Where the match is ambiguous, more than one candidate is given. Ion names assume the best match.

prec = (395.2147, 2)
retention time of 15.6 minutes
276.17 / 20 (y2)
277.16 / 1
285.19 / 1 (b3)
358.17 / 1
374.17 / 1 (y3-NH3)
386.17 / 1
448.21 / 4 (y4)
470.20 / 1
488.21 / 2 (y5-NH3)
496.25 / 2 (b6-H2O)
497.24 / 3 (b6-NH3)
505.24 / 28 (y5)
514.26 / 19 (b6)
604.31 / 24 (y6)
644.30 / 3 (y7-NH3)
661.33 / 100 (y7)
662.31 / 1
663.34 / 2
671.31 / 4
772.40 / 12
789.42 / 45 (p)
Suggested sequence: KGVGGDTR
Match confidence: very strong
Modified residues: none
Elemental formula: C31H56N12O12
Matched intensity: 92%
Observed mass: 788.415 Da
Residues whose order the peaks leave open: G5-D6, T7-R8

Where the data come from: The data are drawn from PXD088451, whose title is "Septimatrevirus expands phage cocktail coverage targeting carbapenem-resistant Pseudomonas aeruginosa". Proteins were subjected to digestion with trypsin. The instrument was timsTOF HT.